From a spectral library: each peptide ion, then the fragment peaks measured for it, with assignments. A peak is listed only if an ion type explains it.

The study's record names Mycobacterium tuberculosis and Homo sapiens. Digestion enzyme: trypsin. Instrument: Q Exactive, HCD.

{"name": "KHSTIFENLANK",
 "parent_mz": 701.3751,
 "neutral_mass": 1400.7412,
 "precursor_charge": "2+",
 "peakList": [[110.071, 100, "immonium H"], [120.080, 18, "immonium F"], [129.102, 99, "y1-H2O"], [130.086, 16, "y1-NH3"], [147.112, 30, "y1"], [207.086, 8, "int HS-H2O"], [225.098, 28, "int HS"], [228.134, 7, "int NL"], [243.145, 7, "y2-H2O"], [244.128, 43, "y2-NH3"], [248.150, 9, "b2-H2O"], [249.135, 12, "b2-NH3"], [261.155, 59, "y2"], [266.161, 37, "b2"], [299.170, 7, "int NLA"], [315.166, 7, "y3-NH3"], [332.193, 24, "y3"], [391.160, 11, "int FEN"], [439.231, 6, "int HSTI"], [445.275, 14, "y4"], [479.242, 9, "b8++"], [504.246, 7, "int IFEN"], [559.320, 15, "y5"], [628.325, 16, "b11++"], [637.329, 27, "y11++"], [688.362, 14, "y6"], [835.431, 20, "y7"], [948.508, 8, "y8"], [957.477, 17, "b8"], [1049.556, 18, "y9"], [1070.552, 7, "b9"], [1136.592, 42, "y10"], [1141.588, 9, "b10"], [1256.628, 7, "y11-NH3"], [1273.642, 7, "y11"]]}
Chance of being right: 0.99

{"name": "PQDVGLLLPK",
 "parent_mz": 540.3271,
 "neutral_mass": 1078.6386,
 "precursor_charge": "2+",
 "peakList": [[101.071, 18, "immonium Q"], [129.102, 91, "y1-H2O"], [130.086, 23, "y1-NH3"], [147.112, 56, "y1"], [198.123, 15, "a2"], [226.118, 34, "b2"], [226.154, 17, "y2-H2O"], [244.165, 100, "y2"], [341.145, 40, "b3"], [357.249, 15, "y3"], [497.236, 6, "b5"], [582.323, 6, "a6"], [610.320, 12, "b6"], [854.525, 14, "y8"]]}
Chance of being right: 0.99